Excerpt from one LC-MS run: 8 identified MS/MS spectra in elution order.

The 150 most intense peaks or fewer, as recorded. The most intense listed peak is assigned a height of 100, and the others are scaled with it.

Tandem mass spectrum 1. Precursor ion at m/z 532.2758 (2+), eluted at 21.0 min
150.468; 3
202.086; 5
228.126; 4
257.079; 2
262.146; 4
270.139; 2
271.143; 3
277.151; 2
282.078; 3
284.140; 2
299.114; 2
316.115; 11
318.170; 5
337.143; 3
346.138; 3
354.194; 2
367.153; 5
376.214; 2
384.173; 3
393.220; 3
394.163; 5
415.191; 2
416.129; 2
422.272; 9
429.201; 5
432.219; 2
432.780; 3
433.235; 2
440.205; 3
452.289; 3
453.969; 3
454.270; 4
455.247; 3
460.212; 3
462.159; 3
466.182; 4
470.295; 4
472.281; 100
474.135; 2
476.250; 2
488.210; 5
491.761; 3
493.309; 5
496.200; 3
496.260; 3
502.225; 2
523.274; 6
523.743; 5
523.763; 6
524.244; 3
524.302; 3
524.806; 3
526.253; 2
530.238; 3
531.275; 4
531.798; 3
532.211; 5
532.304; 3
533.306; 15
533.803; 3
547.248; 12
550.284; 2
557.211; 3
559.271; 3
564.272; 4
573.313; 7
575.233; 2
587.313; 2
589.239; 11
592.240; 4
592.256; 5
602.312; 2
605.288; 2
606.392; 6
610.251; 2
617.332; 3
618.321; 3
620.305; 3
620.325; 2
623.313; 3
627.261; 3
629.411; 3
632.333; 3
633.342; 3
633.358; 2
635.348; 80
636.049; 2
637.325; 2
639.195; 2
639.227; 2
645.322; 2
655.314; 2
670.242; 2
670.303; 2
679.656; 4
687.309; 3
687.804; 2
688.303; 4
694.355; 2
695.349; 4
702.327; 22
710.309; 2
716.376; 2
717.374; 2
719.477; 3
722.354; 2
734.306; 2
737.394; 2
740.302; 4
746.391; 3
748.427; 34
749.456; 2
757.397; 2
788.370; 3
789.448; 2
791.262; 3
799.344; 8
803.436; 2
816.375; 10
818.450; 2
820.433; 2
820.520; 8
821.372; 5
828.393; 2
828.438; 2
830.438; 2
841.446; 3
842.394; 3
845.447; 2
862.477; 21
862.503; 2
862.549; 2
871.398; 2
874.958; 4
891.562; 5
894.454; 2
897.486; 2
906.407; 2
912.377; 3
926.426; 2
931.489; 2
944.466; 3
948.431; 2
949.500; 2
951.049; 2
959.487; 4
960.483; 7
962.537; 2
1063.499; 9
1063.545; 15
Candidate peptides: {"NSNIYPLSR": "99%"}
Marked peaks:
202.086 → b2
262.146 → y2
277.151 → internal IY
318.170 → y5 2+
429.201 → b4
454.270 → y4-H2O
472.281 → y4
523.274 → precursor-H2O 2+
523.763 → precursor-NH3 2+
564.272 → a5
575.233 → b5-NH3
592.256 → b5
617.332 → y5-H2O
618.321 → y5-NH3
635.348 → y5
748.427 → y6
845.447 → y7-NH3
862.477 → y7
931.489 → y8-H2O
949.500 → y8
1063.545 → precursor

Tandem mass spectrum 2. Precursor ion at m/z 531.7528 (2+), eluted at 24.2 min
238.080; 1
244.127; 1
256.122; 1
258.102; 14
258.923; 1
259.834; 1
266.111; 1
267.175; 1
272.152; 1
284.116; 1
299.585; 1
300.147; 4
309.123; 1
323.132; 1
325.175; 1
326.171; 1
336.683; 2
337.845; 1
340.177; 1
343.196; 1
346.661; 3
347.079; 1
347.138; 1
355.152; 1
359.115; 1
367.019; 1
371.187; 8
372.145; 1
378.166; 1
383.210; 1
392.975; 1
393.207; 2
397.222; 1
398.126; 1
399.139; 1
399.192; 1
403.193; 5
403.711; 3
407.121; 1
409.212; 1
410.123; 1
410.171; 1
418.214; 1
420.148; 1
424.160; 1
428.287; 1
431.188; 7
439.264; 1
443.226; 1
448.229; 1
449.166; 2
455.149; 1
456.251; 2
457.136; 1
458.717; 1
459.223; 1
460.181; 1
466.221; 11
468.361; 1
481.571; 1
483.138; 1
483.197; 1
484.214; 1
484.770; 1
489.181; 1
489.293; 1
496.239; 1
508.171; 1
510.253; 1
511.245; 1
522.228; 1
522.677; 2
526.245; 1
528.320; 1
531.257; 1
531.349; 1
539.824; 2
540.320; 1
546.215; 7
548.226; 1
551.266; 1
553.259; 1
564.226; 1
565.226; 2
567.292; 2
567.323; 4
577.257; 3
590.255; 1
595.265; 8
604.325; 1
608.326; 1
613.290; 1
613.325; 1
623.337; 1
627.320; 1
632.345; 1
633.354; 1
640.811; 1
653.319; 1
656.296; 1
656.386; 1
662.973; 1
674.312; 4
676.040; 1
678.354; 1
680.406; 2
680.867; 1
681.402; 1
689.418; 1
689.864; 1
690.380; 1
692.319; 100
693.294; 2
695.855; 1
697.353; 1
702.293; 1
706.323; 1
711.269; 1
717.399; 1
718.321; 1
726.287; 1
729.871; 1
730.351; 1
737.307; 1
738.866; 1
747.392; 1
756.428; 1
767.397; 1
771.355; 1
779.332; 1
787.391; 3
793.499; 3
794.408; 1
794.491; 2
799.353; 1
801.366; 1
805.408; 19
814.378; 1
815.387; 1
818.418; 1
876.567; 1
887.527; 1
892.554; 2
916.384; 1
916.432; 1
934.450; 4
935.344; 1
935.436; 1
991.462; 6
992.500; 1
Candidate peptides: {"AGELPEGFDK": "99%"}
Marked peaks:
244.127 → y2-H2O
258.102 → b3
343.196 → a4
346.661 → y6 2+
371.187 → b4
409.212 → y3
431.188 → internal PEGF
458.717 → y8-H2O 2+
459.223 → y8-NH3 2+
466.221 → y4
496.239 → y9 2+
546.215 → internal PEGFD
577.257 → y5-H2O
595.265 → y5
674.312 → y6-H2O
692.319 → y6
787.391 → y7-H2O
801.366 → b8
805.408 → y7
916.384 → b9
916.432 → y8-H2O
934.450 → y8
991.462 → y9
Probably mixed in: VNDGEGQVILTYKR (3+, m/z 531.28): y4 567.323, y5 680.406, b8 799.353, y7 892.554

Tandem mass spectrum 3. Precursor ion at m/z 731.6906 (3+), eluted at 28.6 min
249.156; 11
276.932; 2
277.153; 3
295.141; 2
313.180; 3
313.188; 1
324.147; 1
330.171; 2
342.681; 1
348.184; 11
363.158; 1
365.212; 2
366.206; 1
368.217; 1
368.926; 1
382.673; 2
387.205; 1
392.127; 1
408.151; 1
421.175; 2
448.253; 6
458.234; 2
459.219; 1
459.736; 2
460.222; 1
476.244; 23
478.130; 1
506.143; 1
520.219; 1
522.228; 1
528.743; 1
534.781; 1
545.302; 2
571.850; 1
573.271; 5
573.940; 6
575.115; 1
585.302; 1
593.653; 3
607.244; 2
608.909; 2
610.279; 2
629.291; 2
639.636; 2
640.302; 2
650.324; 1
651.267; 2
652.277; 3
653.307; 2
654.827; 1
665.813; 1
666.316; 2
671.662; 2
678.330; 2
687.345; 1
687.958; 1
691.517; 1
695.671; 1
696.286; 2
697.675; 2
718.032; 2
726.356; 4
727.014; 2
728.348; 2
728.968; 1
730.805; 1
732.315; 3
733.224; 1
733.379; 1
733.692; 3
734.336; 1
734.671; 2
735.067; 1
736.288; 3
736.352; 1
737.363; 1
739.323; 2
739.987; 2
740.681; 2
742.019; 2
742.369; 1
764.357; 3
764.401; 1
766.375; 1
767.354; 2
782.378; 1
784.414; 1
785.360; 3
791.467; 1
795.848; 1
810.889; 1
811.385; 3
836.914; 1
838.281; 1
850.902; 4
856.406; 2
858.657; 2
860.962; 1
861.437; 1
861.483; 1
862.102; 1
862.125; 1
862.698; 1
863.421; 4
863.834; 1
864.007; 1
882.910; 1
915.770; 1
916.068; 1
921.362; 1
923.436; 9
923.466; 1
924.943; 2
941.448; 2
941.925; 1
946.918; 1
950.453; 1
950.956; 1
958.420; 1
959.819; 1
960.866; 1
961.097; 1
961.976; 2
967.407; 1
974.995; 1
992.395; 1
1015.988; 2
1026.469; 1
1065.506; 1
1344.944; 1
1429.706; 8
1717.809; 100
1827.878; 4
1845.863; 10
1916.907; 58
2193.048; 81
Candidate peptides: {"YIAQPGGSVRDDAVIETC[Carbamidomethyl]NK": "90%"}
Marked peaks:
249.156 → a2
277.153 → b2
348.184 → b3
448.253 → a4
458.234 → b4-H2O
459.219 → b4-NH3
476.244 → b4
522.228 → y4
639.636 → y18 3+
651.267 → y5
665.813 → b13 2+
666.316 → b13 2+ M+1
687.345 → b7
764.357 → y6
782.378 → y14 2+
810.889 → y15 2+
850.902 → y16-NH3 2+
856.406 → b9-NH3
863.421 → y7
923.436 → y17 2+
950.453 → y18-NH3 2+
950.956 → y18-NH3 2+ M+1
1429.706 → b14
1717.809 → y16
1827.878 → y17-H2O
1845.863 → y17
1916.907 → y18
2193.048 → precursor

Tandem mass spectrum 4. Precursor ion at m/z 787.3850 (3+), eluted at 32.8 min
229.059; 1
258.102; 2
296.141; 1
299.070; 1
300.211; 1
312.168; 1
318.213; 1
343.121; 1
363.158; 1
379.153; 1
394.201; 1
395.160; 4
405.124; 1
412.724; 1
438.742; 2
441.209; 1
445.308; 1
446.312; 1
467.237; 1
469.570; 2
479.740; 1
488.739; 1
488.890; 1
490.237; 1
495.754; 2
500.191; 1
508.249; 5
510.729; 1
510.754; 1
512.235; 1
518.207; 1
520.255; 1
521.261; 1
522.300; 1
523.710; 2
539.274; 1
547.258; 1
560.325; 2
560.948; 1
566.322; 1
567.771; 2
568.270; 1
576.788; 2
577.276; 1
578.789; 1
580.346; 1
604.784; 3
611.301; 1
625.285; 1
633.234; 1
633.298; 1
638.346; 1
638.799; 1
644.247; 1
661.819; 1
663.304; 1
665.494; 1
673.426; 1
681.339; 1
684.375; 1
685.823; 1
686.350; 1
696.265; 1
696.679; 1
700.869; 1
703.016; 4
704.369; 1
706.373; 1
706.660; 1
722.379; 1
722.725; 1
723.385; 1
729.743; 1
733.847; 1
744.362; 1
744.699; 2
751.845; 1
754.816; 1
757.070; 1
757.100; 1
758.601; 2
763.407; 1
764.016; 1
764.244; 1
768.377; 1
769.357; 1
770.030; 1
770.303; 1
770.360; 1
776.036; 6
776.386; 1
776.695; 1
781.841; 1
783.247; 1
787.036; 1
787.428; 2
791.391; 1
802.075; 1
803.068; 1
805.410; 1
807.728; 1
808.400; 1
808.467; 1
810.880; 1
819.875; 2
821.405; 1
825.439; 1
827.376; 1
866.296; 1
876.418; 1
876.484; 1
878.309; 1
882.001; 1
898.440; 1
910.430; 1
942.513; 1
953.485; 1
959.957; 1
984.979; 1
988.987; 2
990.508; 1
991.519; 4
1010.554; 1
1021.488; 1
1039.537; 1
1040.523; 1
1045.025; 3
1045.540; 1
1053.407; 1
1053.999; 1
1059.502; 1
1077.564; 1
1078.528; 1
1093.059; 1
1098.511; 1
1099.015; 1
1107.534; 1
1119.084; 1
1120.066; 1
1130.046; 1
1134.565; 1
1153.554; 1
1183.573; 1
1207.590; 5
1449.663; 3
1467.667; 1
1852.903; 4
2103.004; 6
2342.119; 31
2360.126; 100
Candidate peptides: {"EQHITITAGSNMSDSDIDKAVK": "90%"}
Marked peaks:
258.102 → b2
296.141 → b5-H2O 2+
395.160 → b3
445.308 → y4
467.237 → b9-H2O 2+
490.237 → b4-H2O
495.754 → y9 2+
508.249 → b4
510.754 → b10-H2O 2+
539.274 → y10 2+
560.325 → y5
567.771 → b11-H2O 2+
568.270 → b11-H2O 2+ M+1
576.788 → b11 2+
604.784 → y11 2+
633.298 → b12-H2O 2+
661.819 → y12 2+
673.426 → y6
685.823 → b13 2+
704.369 → b6-H2O
722.379 → b6
723.385 → b6 M+1
733.847 → y14 2+
744.362 → y21 3+
744.699 → y21 3+ M+1
769.357 → y15 2+
805.410 → b7-H2O
810.880 → y16-H2O 2+
819.875 → y16 2+
876.418 → y17 2+
990.508 → y9
1021.488 → b10-NH3
1059.502 → y10-H2O
1098.511 → b21-H2O 2+
1099.015 → b21-H2O 2+ M+1
1107.534 → y21-NH3 2+
1134.565 → b11-H2O
1449.663 → y14-NH3
1467.667 → b14-H2O
1852.903 → y18
2103.004 → y20
2360.126 → precursor

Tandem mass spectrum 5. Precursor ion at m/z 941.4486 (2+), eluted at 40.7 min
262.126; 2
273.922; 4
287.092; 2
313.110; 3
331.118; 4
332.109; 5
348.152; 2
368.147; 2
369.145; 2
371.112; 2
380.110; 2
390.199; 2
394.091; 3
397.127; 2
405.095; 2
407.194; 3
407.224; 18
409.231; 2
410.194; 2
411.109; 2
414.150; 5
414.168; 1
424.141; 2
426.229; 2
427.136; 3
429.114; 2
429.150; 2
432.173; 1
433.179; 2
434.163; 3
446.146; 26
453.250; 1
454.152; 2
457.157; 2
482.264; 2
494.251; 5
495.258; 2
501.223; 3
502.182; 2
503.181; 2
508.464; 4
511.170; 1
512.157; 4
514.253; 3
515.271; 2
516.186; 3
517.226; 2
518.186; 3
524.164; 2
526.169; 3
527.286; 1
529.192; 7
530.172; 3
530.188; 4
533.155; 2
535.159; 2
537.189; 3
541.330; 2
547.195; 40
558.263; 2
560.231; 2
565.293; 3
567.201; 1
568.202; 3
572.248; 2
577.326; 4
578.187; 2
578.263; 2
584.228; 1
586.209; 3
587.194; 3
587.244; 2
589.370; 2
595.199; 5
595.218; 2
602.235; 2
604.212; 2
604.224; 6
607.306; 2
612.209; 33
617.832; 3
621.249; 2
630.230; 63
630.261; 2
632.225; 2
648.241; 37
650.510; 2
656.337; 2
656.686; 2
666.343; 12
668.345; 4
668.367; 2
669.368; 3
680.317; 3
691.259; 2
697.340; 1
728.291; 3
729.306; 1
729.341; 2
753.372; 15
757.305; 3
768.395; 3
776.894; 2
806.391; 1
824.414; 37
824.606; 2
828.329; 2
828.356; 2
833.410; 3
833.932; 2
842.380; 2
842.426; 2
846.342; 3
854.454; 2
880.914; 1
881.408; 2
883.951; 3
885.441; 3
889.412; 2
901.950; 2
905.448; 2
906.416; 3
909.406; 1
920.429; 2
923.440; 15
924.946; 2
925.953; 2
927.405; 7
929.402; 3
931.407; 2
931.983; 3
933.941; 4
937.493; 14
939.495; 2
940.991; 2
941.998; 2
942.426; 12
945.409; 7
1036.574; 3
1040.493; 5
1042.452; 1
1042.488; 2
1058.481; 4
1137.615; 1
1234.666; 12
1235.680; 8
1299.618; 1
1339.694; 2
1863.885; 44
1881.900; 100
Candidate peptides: {"DTNDTTPTVIASTASPYK": "99%"}
Marked peaks:
313.110 → b3-H2O
331.118 → b3
348.152 → internal SPY
390.199 → y3-NH3
407.224 → y3
429.114 → b4-NH3
446.146 → b4
494.251 → y4
495.258 → y4 M+1
529.192 → b5-H2O
530.172 → b5-NH3
547.195 → b5
565.293 → y5
617.832 → y12 2+
630.230 → b6-H2O
648.241 → b6
666.343 → y6
668.367 → y13 2+
753.372 → y7
806.391 → y8-H2O
824.414 → y8
828.329 → b8-H2O
833.410 → y16 2+
846.342 → b8
883.951 → y17 2+
927.405 → b9-H2O
937.493 → y9
945.409 → b9
1036.574 → y10
1040.493 → b10-H2O
1058.481 → b10
1137.615 → y11
1234.666 → y12
1235.680 → y12 M+1
1299.618 → b13-H2O
1881.900 → precursor

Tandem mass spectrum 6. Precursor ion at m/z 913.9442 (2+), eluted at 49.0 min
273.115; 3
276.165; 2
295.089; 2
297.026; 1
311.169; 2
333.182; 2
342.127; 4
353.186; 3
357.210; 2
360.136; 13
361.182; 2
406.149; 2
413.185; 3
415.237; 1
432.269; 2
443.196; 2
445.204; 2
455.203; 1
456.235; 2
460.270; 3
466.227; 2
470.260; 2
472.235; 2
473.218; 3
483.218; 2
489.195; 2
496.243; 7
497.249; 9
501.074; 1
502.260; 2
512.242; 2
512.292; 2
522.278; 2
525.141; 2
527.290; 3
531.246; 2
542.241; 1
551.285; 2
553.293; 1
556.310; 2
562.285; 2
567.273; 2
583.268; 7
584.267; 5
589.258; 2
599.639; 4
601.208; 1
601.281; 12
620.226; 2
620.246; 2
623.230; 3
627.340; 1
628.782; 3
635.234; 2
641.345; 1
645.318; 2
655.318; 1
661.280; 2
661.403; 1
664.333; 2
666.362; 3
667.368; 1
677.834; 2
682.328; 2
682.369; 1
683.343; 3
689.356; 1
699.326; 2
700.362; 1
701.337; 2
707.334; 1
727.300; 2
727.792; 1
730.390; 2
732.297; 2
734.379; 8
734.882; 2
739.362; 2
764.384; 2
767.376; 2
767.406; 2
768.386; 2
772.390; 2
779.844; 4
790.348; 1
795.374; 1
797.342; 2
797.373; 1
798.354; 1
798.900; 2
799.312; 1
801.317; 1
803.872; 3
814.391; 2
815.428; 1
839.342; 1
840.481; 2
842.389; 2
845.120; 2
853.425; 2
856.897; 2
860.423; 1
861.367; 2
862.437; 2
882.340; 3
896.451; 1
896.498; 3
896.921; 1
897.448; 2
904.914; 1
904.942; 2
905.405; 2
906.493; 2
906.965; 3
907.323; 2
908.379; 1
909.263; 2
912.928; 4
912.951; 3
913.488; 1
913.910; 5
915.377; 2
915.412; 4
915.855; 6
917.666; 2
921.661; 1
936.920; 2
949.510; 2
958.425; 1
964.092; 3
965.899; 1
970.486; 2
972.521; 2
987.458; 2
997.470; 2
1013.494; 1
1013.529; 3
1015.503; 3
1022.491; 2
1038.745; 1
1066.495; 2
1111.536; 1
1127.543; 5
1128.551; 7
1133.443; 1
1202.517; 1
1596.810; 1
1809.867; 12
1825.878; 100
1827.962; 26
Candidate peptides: {"ETELGAVNVM[Oxidation]TGIYTGR": "99%"}
Marked peaks:
333.182 → y3
342.127 → b3-H2O
360.136 → b3
455.203 → b4-H2O
473.218 → b4
496.243 → y4
512.242 → b5-H2O
583.268 → b6-H2O
584.267 → b6-H2O M+1
601.281 → b6
666.362 → y6
667.368 → y6 M+1
677.834 → y13 2+
682.328 → b7-H2O
734.379 → y14 2+
734.882 → y14 2+ M+1
767.406 → y7
797.373 → b8-NH3
798.900 → y15 2+
814.391 → b8
904.942 → precursor-H2O 2+
1013.494 → y9
1127.543 → y10
1596.810 → y15

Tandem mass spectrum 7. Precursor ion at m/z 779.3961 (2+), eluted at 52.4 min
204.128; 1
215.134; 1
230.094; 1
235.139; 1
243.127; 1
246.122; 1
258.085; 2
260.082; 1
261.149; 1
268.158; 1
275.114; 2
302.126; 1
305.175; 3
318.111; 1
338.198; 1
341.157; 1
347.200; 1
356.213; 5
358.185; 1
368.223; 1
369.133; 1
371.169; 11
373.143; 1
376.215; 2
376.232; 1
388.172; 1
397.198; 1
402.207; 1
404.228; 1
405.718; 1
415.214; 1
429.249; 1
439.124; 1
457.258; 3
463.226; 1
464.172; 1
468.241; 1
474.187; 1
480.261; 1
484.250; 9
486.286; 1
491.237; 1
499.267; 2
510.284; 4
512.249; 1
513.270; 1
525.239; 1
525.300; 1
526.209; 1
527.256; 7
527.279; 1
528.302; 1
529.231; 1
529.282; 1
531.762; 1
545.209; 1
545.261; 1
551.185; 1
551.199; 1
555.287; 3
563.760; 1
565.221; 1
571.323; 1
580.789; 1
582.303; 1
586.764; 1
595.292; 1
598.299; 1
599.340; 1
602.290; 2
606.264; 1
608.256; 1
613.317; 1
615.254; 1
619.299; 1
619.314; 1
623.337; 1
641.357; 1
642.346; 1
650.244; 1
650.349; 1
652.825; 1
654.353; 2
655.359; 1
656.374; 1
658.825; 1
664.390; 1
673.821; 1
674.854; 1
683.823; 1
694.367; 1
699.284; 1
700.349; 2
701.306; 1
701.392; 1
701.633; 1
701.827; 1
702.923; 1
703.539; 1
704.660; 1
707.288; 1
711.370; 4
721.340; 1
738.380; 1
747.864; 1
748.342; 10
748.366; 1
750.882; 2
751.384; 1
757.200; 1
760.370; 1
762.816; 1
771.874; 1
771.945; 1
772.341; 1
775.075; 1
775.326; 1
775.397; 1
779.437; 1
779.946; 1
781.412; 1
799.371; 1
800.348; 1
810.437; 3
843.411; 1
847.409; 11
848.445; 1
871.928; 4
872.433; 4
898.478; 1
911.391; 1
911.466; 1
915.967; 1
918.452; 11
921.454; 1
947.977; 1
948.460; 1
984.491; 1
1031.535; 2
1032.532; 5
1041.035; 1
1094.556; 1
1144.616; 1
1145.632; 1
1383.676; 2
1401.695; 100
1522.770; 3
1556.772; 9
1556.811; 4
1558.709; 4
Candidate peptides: {"GVPC[Carbamidomethyl]LIAVEQDATGK": "99%"}
Marked peaks:
305.175 → y3
371.169 → internal PC[Carbamidomethyl]L
376.215 → y4
415.214 → y8-H2O 2+
491.237 → y5
499.267 → a5
527.256 → b5
619.299 → y6
652.825 → y12 2+
711.370 → b7
748.342 → y7
750.882 → y14 2+
751.384 → y14 2+ M+1
810.437 → b8
847.409 → y8
918.452 → y9
1031.535 → y10
1144.616 → y11
1383.676 → y13-H2O
1401.695 → y13

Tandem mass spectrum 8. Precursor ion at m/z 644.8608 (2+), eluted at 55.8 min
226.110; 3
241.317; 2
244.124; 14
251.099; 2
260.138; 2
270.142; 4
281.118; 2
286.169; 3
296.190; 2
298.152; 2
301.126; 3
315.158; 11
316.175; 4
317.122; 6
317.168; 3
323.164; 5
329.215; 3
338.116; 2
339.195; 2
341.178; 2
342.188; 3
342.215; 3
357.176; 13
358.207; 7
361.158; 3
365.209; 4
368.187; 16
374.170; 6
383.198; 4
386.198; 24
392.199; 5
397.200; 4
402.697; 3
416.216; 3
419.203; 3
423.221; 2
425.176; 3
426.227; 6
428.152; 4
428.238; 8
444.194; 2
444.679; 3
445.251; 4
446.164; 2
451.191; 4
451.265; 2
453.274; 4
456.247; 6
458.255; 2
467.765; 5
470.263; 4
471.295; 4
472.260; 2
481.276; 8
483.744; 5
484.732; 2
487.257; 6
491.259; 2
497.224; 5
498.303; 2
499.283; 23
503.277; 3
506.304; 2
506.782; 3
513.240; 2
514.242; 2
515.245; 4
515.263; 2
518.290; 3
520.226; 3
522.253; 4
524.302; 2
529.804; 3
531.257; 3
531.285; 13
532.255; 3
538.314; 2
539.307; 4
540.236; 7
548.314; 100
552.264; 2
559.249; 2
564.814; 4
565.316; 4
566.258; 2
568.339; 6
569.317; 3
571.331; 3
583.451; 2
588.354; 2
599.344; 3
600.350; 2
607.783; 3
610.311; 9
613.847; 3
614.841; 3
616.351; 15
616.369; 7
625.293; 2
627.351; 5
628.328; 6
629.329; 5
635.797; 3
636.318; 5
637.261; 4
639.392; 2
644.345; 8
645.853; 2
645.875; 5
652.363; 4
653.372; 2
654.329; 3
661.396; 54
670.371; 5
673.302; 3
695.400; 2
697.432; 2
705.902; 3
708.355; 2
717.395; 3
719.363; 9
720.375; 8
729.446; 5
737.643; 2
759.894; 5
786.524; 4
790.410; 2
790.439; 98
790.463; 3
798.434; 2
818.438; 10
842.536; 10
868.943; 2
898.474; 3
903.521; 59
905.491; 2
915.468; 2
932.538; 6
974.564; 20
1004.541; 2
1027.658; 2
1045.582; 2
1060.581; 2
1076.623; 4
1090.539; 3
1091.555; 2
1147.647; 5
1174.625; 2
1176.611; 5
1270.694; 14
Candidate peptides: {"AAATALEIPLYR": "90%"}
Marked peaks:
358.207 → a5
368.187 → b5-H2O
386.198 → b5
451.265 → y3
481.276 → b6-H2O
499.283 → b6
531.285 → y4-NH3
548.314 → y4
564.814 → y10-H2O 2+
565.316 → y10-H2O 2+ M+1
610.311 → b7-H2O
628.328 → b7
629.329 → b7 M+1
661.396 → y5
790.439 → y6
903.521 → y7
974.564 → y8

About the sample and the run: Digestion protease: trypsin.